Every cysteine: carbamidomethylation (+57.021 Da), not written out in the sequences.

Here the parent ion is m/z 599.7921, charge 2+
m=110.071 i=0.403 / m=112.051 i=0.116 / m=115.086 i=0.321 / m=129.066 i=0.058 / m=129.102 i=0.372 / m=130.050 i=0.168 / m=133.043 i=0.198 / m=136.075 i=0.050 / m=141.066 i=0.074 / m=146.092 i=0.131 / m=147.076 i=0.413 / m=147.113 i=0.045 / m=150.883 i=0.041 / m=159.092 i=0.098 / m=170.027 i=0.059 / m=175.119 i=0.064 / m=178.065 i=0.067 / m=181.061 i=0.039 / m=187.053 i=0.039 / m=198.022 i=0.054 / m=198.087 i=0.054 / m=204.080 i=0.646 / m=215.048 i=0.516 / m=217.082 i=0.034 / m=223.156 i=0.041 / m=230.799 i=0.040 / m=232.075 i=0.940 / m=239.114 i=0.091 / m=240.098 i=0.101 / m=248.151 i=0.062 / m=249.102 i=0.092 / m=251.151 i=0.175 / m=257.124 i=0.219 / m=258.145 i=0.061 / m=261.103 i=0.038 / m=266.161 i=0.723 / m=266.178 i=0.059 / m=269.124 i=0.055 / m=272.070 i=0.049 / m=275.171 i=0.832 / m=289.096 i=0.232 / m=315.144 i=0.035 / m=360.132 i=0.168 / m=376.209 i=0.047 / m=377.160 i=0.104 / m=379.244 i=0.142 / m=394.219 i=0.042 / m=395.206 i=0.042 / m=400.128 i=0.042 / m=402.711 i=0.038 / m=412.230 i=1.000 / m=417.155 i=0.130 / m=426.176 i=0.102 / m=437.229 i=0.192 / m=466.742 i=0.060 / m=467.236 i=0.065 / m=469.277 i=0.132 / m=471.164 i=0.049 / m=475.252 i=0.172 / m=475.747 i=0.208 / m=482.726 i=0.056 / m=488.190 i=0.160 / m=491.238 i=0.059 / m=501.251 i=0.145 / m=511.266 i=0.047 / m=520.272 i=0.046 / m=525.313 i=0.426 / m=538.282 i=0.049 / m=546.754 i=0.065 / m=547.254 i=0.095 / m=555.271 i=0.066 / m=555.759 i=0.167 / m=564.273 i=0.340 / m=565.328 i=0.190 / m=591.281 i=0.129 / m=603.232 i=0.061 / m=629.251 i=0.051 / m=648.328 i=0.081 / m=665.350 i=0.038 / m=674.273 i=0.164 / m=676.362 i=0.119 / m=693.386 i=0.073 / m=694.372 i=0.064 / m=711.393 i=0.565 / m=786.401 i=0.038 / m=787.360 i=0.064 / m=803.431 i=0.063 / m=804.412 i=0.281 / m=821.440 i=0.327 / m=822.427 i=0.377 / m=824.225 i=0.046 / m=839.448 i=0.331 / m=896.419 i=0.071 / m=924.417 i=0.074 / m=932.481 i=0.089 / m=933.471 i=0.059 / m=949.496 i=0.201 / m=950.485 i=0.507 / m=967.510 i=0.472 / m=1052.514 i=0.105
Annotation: 110.071 is imm H, 129.066 is y(1)-H2O, 130.050 is y(1)-NH3, 133.043 is imm C(cam), 147.076 is y(1), 159.092 is imm W, 204.080 is a(2), 223.156 is int LH-CO, 232.075 is b(2), 251.151 is int LH, 257.124 is int QQ, 258.145 is y(2)-NH3, 261.103 is int CQ-CO, 266.161 is int HK, 275.171 is y(2), 289.096 is int CQ, 315.144 is int QW, 360.132 is b(3), 379.244 is int LHK, 394.219 is y(3)-H2O, 395.206 is y(3)-NH3, 412.230 is y(3), 417.155 is int CQQ, 437.229 is int WLH, 471.164 is b(4)-NH3, 475.747 is y(7)-NH3++, 488.190 is b(4), 525.313 is y(4), 555.759 is y(8)-NH3++, 564.273 is y(8)++, 565.328 is int WLHK, 591.281 is prec-NH3++, 603.232 is int CQQW, 674.273 is b(5), 694.372 is y(5)-NH3, 711.393 is y(5), 787.360 is b(6), 822.427 is y(6)-NH3, 839.448 is y(6), 896.419 is a(7), 924.417 is b(7), 950.485 is y(7)-NH3, 967.510 is y(7), 1052.514 is b(8)
Putative peptide: ACQQWLHKQ [firm, 99%]
Elemental formula: C52H79N17O14S; Monoisotopic mass: 1197.5713 Da; Cleavages seen: 8 of 8; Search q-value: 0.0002; Measured neutral mass: 1197.570 Da; Specificity: one end was not made by the enzyme; Residues the ladder does not order: none

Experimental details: Sample details: organism: Brassica napus; material: rapeseed protein isolate; extract: alkaline extraction, acid precipitation, soluble at pH 7.2, ultrafiltration 3 kDa. Enzyme used for proteolysis: trypsin. Setup: Orbitrap Exploris 480, HCD.